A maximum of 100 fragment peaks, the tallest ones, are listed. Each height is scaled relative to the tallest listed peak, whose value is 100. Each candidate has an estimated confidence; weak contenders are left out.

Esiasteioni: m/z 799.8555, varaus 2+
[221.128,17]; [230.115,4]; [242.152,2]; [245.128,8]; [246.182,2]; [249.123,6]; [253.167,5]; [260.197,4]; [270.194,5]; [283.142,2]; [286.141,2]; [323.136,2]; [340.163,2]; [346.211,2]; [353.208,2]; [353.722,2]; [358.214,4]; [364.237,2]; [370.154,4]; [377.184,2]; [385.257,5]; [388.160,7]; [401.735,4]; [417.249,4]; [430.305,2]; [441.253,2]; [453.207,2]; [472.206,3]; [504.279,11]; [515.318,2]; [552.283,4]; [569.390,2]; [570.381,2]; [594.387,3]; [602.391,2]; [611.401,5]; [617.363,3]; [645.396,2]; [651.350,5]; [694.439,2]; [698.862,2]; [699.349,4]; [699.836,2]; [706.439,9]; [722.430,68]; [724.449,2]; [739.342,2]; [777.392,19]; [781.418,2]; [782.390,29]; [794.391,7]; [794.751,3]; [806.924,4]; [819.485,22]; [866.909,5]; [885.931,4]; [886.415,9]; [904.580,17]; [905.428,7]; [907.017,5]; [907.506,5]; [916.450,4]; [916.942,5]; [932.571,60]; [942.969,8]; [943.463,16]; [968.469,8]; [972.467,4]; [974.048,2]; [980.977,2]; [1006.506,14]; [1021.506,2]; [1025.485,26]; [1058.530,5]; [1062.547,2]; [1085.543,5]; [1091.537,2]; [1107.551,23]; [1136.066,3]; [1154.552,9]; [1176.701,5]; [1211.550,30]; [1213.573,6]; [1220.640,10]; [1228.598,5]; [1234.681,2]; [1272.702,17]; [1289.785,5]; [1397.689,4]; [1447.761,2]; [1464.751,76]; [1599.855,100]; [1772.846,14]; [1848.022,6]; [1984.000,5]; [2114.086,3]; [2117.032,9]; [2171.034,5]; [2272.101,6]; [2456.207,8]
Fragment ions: 260.20 (y2), 782.39 (y7), 968.47 (y8), 1025.49 (y9), 1154.55 (y10), 1211.55 (y11), 388.16 (b3), 370.15 (b3-H2O)
Peptide candidates: {"NSWGEGWGMNGYIK": "highly likely"}
Modifications: none
Calculated monoisotopic mass: 1597.6984 Da
Precursor mass error: -1.2 ppm
Intensity explained: 13%
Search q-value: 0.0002
Source protein: Cathepsin L (NEMVEDRAFT_v1g180651, A7RPY5)
Organism: Nematostella vectensis
Measured neutral mass: 1597.696 Da
Residues the ladder does not order: N1-W3, G8-Y12, I13-K14

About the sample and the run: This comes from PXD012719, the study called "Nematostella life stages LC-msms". Taxon: Nematostella vectensis. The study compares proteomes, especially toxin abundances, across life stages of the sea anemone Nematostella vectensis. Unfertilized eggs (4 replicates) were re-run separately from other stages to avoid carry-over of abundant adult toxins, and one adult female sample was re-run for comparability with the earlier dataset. The digestion used trypsin. Instrument | Q Exactive. Note that fragments of known charge are reported as if singly charged.